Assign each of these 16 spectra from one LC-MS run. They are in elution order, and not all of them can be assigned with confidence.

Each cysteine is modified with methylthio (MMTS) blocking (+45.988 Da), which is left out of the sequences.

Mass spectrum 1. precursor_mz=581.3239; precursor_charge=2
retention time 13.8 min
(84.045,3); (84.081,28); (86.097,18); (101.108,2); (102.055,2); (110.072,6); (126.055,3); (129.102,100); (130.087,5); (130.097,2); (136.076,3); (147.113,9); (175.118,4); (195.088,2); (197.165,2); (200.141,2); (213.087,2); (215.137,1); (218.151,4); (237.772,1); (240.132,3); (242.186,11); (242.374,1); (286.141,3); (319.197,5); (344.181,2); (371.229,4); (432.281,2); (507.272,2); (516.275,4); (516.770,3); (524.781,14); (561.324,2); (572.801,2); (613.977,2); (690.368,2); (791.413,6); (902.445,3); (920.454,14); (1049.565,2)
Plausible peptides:
* IKETEELTAK	99%
Assigned peaks:
Imm-E-H2O: 84.045
Imm-K-NH3: 84.081
Imm-L/I: 86.097
Imm-K: 101.108
Imm-E: 102.055
y(1)-H2O: 129.102
y(1)-NH3: 130.087
y(1): 147.113
y(2)-H2O: 200.141
y(2): 218.151
b(2): 242.186
y(3): 319.197
int(ELT): 344.181
b(3): 371.229
y(4): 432.281
y(9)++: 524.781
y(5): 561.324
y(6): 690.368
y(7): 791.413
y(8)-H2O: 902.445
y(8): 920.454

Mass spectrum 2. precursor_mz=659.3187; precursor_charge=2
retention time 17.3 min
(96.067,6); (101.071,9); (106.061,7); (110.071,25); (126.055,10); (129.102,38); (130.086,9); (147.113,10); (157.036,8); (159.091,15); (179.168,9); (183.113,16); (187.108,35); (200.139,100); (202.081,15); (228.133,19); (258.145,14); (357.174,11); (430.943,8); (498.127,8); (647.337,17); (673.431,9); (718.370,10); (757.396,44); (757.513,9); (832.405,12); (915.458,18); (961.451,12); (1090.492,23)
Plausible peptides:
* NIEENASANVEK	99%
Assigned peaks:
y(1)-H2O: 129.102
y(1)-NH3: 130.086
y(1): 147.113
a(2): 200.139
b(2): 228.133
y(2)-H2O: 258.145
b(3): 357.174
y(6): 647.337
y(7): 718.370
y(8): 832.405
y(9): 961.451
y(10): 1090.492

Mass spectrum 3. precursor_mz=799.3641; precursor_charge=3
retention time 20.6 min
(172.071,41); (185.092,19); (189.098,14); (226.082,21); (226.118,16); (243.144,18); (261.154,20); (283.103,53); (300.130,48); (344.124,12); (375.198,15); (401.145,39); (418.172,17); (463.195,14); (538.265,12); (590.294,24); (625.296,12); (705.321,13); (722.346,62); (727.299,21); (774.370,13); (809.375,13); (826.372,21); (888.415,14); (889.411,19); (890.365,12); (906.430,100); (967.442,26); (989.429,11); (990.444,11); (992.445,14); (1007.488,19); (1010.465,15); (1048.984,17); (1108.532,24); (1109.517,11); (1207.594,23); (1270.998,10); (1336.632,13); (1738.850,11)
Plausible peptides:
* GNQYSASNTHEVTTPSPSYNKN	99%
Assigned peaks:
b(2): 172.071
int(PS): 185.092
y(2)-H2O: 243.144
y(2): 261.154
b(3)-NH3: 283.103
b(3): 300.130
y(3): 375.198
b(4): 463.195
y(4): 538.265
int(PSYNK): 590.294
y(5): 625.296
y(6)-NH3: 705.321
y(6): 722.346
y(7): 809.375
y(16)++: 888.415
y(8)-NH3: 889.411
y(8): 906.430
y(18)++: 967.442
y(9)-NH3: 990.444
y(9): 1007.488
y(19)++: 1048.984
y(10): 1108.532
y(11): 1207.594
y(12): 1336.632

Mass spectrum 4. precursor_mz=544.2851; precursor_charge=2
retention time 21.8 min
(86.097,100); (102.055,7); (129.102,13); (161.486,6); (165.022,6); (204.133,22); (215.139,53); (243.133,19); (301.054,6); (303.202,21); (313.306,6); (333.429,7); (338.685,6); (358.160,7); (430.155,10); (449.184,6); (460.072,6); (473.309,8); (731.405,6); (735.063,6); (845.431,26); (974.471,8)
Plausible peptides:
* LEDEQGLVGK	99%
Assigned peaks:
Imm-L/I: 86.097
Imm-E: 102.055
y(1)-H2O: 129.102
y(2): 204.133
a(2): 215.139
b(2): 243.133
y(3): 303.202
b(3): 358.160
int(DEQG): 430.155
y(5): 473.309
y(8): 845.431
y(9): 974.471

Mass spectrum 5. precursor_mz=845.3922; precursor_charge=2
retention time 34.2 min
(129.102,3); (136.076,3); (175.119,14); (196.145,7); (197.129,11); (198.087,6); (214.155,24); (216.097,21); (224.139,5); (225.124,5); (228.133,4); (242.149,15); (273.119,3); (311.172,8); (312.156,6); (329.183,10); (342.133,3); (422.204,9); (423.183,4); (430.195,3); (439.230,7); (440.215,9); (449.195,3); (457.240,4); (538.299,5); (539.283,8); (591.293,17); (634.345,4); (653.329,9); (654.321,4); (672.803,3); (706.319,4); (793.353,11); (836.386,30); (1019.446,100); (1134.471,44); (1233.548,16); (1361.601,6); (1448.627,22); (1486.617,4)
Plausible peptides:
* QLSQVDPESDAMVDR	99%
Assigned peaks:
y(1): 175.119
int(SQ-H2O): 198.087
a(2): 214.155
int(SQ): 216.097
b(2)-H2O: 224.139
b(2)-NH3: 225.124
int(QV): 228.133
b(2): 242.149
y(2)-NH3: 273.119
b(3)-H2O: 311.172
b(3)-NH3: 312.156
b(3): 329.183
int(DPE): 342.133
int(SQVD): 430.195
b(4)-H2O: 439.230
b(4)-NH3: 440.215
b(4): 457.240
b(5)-H2O: 538.299
b(5)-NH3: 539.283
y(5): 591.293
b(6)-H2O: 653.329
y(6): 706.319
y(7): 793.353
p-H2O++: 836.386
y(9): 1019.446
y(10): 1134.471
y(11): 1233.548
y(12): 1361.601
y(13): 1448.627

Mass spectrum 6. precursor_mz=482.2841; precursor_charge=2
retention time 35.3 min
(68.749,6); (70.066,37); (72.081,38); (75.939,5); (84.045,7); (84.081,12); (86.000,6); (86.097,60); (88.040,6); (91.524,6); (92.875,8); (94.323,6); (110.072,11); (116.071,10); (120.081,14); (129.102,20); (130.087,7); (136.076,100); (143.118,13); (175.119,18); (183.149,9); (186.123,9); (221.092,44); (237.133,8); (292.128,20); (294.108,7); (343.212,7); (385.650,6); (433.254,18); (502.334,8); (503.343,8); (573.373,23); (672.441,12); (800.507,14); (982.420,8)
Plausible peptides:
* YGAVATLIR	99%
Assigned peaks:
Imm-V: 72.081
Imm-L/I: 86.097
Imm-Y: 136.076
y(1): 175.119
b(2): 221.092
b(3): 292.128
y(4): 502.334
y(5): 573.373
y(6): 672.441
y(8): 800.507

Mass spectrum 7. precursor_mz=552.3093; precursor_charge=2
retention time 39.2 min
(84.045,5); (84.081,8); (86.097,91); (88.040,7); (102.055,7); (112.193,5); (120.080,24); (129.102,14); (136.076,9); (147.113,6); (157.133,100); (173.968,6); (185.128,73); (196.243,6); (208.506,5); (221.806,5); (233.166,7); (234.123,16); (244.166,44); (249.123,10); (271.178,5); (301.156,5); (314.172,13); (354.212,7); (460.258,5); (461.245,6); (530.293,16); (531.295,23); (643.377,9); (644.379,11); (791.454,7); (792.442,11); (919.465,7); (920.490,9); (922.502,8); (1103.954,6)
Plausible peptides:
* ALEFLASQPK	99%
Assigned peaks:
Imm-E-H2O: 84.045
Imm-K-NH3: 84.081
Imm-L/I: 86.097
Imm-E: 102.055
Imm-F: 120.080
y(1)-H2O: 129.102
y(1): 147.113
a(2): 157.133
b(2): 185.128
y(2): 244.166
b(3): 314.172
y(3)-H2O: 354.212
b(4): 461.245
y(5): 530.293
y(6): 643.377

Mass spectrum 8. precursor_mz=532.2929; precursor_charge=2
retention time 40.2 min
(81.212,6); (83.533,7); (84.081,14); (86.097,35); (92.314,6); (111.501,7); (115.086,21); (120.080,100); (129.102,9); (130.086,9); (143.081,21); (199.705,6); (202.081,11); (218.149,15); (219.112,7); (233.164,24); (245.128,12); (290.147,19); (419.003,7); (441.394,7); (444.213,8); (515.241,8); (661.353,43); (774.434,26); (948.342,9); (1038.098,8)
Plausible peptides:
* AAFLSQLDAK	90%
Assigned peaks:
Imm-K-NH3: 84.081
Imm-L/I: 86.097
a(2): 115.086
Imm-F: 120.080
y(1)-H2O: 129.102
y(1)-NH3: 130.086
b(2): 143.081
y(2): 218.149
int(AF): 219.112
b(3): 290.147
y(6): 661.353
y(7): 774.434

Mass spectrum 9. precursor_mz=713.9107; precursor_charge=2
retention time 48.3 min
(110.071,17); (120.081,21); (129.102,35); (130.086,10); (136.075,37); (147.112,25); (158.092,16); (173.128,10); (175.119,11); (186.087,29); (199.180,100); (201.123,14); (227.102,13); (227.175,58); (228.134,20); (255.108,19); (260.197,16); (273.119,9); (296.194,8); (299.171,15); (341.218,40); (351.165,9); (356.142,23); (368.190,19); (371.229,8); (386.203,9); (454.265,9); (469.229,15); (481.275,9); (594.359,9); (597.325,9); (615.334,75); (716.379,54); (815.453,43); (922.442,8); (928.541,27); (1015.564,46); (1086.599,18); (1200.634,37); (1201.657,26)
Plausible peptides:
* ILNASLVTPEELK	99%
Assigned peaks:
y(1)-H2O: 129.102
y(1)-NH3: 130.086
y(1): 147.112
int(NA-CO): 158.092
int(SL-CO): 173.128
int(NA): 186.087
a(2): 199.180
int(SL): 201.123
int(PE): 227.102
b(2): 227.175
int(LN): 228.134
int(NAS-H2O): 255.108
y(2): 260.197
int(NAS): 273.119
int(LNA): 299.171
b(3): 341.218
int(PEE): 356.142
y(3)-H2O: 371.229
int(LNAS): 386.203
int(PEEL): 469.229
b(5)-H2O: 481.275
b(6)-H2O: 594.359
y(5)-H2O: 597.325
y(5): 615.334
y(6): 716.379
y(7): 815.453
y(8): 928.541
y(9): 1015.564
y(10): 1086.599
y(11): 1200.634

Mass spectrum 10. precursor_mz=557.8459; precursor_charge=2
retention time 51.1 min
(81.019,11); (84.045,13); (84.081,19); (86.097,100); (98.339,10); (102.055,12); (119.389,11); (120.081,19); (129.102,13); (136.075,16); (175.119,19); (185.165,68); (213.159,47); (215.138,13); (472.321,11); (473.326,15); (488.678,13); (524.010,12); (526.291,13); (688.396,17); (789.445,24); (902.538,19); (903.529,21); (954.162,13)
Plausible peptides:
* LVKDSTKPVK	60%
* something unlisted	40%
Assigned peaks:
Imm-K-NH3: 84.081
Imm-L/I: 86.097
y(1)-H2O: 129.102
a(2): 185.165
b(2): 213.159
b(5)-NH3: 526.291
y(8): 902.538

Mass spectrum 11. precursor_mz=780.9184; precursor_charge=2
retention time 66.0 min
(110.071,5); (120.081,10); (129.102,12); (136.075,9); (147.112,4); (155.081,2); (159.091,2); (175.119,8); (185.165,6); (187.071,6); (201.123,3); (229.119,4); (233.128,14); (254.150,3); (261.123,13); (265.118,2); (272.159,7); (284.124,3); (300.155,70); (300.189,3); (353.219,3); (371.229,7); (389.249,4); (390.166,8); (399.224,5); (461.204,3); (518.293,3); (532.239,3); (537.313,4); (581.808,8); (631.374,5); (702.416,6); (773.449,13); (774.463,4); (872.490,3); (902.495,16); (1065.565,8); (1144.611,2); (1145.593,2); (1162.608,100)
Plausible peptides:
* ADLVPYEAALELTR	99%
Assigned peaks:
Imm-Y: 136.075
y(1): 175.119
b(2): 187.071
int(DL-CO): 201.123
int(DL): 229.119
int(PY-CO): 233.128
int(PY): 261.123
a(3): 272.159
b(3): 300.155
a(4): 371.229
y(3): 389.249
int(PYE): 390.166
b(4): 399.224
int(PYEA): 461.204
y(4): 518.293
int(PYEAA): 532.239
y(10)++: 581.808
y(5): 631.374
y(6): 702.416
y(7): 773.449
y(8): 902.495
y(9): 1065.565
y(10)-NH3: 1145.593
y(10): 1162.608

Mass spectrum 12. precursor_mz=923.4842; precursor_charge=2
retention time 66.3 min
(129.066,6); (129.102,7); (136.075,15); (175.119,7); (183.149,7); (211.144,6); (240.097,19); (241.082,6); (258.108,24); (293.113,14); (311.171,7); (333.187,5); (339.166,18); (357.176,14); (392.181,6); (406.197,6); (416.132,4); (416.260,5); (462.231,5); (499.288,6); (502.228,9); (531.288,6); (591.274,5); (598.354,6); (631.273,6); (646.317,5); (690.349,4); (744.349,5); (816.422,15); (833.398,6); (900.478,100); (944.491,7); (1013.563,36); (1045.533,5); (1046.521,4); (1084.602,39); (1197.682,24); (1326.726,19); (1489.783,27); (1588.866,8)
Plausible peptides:
* EQVYELALPIVEETGR	99%
Assigned peaks:
Imm-Y: 136.075
y(1): 175.119
int(LP-CO): 183.149
int(LP): 211.144
b(2)-H2O: 240.097
b(2)-NH3: 241.082
b(2): 258.108
int(YE): 293.113
y(3): 333.187
b(3)-H2O: 339.166
b(3): 357.176
int(VYE): 392.181
int(YEL): 406.197
y(4): 462.231
b(4)-H2O: 502.228
y(5): 591.274
b(5)-H2O: 631.273
y(6): 690.349
b(6)-H2O: 744.349
b(7): 833.398
y(8): 900.478
y(9): 1013.563
y(10): 1084.602
y(11): 1197.682
y(12): 1326.726
y(13): 1489.783
y(14): 1588.866

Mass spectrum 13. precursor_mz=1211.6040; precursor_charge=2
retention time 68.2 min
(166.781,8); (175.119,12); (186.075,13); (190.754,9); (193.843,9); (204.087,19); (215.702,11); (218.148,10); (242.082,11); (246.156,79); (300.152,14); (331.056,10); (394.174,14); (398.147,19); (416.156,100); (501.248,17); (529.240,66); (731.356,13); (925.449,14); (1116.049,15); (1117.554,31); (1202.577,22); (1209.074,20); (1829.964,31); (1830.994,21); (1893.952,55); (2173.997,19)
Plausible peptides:
* YDHLPEVAFYM[+15.9949]VGPIEEVVAK	60%
* something unlisted	40%
Assigned peaks:
y(2): 218.148
b(3)-H2O: 398.147
b(3): 416.156
a(4): 501.248
b(4): 529.240
b(8): 925.449
p-H2O++: 1202.577
y(17)-CH4SO: 1829.964
y(17): 1893.952

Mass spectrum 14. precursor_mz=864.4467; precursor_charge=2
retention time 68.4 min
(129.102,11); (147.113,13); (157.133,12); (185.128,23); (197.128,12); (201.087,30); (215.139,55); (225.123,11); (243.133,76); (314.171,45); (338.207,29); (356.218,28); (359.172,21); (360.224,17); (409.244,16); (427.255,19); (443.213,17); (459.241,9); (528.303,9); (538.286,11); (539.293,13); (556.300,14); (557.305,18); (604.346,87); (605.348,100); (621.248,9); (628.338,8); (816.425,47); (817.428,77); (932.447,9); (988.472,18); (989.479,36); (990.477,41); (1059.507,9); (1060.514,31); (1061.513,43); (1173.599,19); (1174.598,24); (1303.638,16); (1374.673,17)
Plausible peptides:
* ELLAELAGDPDPFNVK	99%
Assigned peaks:
y(1)-H2O: 129.102
y(1): 147.113
int(LA-CO): 157.133
int(LA): 185.128
int(AE): 201.087
a(2): 215.139
b(2)-H2O: 225.123
b(2): 243.133
int(LAE): 314.171
b(3)-H2O: 338.207
b(3): 356.218
int(PFN): 359.172
y(3): 360.224
b(4)-H2O: 409.244
b(4): 427.255
a(5): 528.303
b(5)-H2O: 538.286
b(5): 556.300
y(5): 604.346
y(7): 816.425
y(9): 988.472
y(10): 1059.507

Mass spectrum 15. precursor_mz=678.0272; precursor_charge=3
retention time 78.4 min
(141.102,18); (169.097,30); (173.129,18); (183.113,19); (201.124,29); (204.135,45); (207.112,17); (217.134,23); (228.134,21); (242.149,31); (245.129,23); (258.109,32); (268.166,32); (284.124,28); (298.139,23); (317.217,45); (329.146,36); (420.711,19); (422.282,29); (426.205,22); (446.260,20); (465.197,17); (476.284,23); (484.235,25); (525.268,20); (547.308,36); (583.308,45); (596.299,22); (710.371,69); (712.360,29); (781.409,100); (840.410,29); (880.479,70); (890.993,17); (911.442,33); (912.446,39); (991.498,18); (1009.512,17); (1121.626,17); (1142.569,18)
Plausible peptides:
* LSDPAVQEALQVAYTELGK	99%
Assigned peaks:
int(PA-CO): 141.102
int(PA): 169.097
a(2): 173.129
b(2)-H2O: 183.113
b(2): 201.124
y(2): 204.135
int(VQ): 228.134
int(LQ): 242.149
int(QE): 258.109
int(PAV): 268.166
int(DPA): 284.124
b(3)-H2O: 298.139
y(3): 317.217
int(QEA): 329.146
y(4): 446.260
int(AYTE): 465.197
b(5): 484.235
int(PAVQE): 525.268
y(5): 547.308
b(6): 583.308
int(PAVQEA): 596.299
y(6): 710.371
y(7): 781.409
b(8): 840.410
y(8): 880.479
b(9): 911.442
y(10): 1121.626

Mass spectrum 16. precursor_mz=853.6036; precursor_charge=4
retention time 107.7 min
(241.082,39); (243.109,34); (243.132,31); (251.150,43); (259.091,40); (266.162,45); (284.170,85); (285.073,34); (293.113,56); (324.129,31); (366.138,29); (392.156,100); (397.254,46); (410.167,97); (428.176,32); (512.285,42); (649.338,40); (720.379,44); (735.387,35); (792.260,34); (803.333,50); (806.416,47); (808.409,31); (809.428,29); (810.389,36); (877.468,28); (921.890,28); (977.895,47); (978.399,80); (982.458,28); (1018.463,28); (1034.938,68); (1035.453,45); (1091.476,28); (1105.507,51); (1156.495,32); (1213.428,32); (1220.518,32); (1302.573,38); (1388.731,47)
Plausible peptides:
* QNTTESCYEELIDYAHCVDHCVAHDIHK	90%
Assigned peaks:
b(2): 243.109
y(2)-H2O: 266.162
y(2): 284.170
int(AHD): 324.129
y(3): 397.254
b(4)-NH3: 428.176
y(4): 512.285
y(5): 649.338
y(6): 720.379
b(7)-H2O: 792.260
y(13)++: 803.333
y(16)++: 977.895
y(16)++ iso1: 978.399
y(9): 1105.507
b(10)-H2O: 1213.428
y(10): 1220.518
y(11)-NH3: 1302.573

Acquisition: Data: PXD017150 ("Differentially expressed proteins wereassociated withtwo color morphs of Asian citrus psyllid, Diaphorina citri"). The biological material was derived from Diaphorina citri. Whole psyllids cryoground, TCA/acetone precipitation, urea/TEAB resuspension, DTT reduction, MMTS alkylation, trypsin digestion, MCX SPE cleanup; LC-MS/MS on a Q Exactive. Proteins were proteolysed with trypsin. Analysis was carried out on Q Exactive.